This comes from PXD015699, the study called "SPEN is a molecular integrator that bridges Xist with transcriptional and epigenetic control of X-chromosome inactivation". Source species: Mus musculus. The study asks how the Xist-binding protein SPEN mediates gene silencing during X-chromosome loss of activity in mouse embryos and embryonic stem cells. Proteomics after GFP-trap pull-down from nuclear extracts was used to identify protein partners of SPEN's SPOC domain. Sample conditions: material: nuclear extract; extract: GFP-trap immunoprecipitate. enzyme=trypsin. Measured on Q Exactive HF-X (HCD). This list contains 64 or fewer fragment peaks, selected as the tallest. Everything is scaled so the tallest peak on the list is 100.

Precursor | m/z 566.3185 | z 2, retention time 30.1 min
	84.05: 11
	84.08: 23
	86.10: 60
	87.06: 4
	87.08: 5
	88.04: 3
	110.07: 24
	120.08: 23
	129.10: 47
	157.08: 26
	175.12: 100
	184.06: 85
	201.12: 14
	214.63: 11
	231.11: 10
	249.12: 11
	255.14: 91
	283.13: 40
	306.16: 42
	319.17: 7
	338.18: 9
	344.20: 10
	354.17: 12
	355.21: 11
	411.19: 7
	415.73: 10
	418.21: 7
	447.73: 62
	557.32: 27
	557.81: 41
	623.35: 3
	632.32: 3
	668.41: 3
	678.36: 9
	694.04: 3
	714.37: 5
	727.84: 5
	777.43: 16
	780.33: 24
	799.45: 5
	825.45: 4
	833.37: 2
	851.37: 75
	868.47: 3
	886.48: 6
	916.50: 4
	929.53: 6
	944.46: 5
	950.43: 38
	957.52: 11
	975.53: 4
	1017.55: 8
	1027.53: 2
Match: PTRVLTMSAR, probability 0.99
PTMs: none
Error: -0.5 ppm
Explained intensity: 30%
Bond coverage: 6 of 9
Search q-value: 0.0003
Protein match: Krueppel-like factor 5 (Klf5, Q9Z0Z7)
Observed mass: 1130.622 Da
Order taken from the database: P1-R3, L5-T6
Matched peaks:
86.10	imm L/I
175.12	y(1)
338.18	b(3)-NH3
355.21	b(3)
557.32	prec-H2O++
557.81	prec-NH3++
668.41	b(6)
678.36	y(6)
777.43	y(7)
799.45	b(7)
868.47	b(8)-H2O
886.48	b(8)
916.50	y(8)-NH3
929.53	a(9)
957.52	b(9)
1017.55	y(9)-NH3